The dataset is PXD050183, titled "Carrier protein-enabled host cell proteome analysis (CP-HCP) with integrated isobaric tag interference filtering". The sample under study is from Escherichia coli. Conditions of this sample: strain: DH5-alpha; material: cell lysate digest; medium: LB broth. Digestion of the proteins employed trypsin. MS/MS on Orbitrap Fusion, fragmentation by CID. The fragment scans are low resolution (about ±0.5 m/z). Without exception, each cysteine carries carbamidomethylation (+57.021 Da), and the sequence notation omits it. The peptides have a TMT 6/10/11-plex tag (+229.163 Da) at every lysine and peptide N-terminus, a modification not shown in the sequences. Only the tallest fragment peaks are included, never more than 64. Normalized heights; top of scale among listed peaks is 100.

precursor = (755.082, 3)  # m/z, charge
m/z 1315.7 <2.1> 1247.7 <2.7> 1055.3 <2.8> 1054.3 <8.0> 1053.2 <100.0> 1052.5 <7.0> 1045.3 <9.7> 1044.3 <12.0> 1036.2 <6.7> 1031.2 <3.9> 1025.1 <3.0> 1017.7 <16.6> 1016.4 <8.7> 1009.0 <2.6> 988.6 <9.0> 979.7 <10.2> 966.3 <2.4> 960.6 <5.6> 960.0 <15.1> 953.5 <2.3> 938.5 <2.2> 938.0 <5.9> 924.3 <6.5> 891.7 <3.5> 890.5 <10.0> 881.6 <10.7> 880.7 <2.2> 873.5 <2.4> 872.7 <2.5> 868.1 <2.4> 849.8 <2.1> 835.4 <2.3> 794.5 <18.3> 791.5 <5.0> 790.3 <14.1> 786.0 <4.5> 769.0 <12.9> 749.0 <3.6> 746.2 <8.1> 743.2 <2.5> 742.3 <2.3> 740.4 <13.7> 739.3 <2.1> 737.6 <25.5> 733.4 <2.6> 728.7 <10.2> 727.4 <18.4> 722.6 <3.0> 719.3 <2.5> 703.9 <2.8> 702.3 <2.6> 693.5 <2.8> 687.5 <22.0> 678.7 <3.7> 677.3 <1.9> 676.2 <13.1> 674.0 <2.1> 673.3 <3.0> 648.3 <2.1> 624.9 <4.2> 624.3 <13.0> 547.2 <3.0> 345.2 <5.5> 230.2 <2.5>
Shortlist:
1) DAMENPEKYPQLTIR, probability 0.99
Elemental formula: C94[13C]8H165N23[15N]2O30S
Calculated monoisotopic mass: 2262.2084 Da
Matched intensity: 45%
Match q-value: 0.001
Protein: Formate acetyltransferase 1 (pflB, P09373)
Position in protein: 718-732
Peak annotations: 345.2 = b1 | 547.2 = b3 | 624.3 = y8 2+ | 648.3 = a4 | 676.2 = b4 | 677.3 = b4 isotope | 687.5 = b8 2+ | 727.4 = y6 | 737.6 = y10 2+ | 769.0 = b9 2+ | 790.3 = b5 | 791.5 = b5 isotope | 794.5 = y11 2+ | 881.6 = b11 2+ | 890.5 = y7 | 891.7 = y7 isotope | 938.0 = b12 2+ | 960.0 = y14 2+ | 979.7 = b13-H2O 2+ | 988.6 = b13 2+ | 1016.4 = b7 | 1247.7 = y8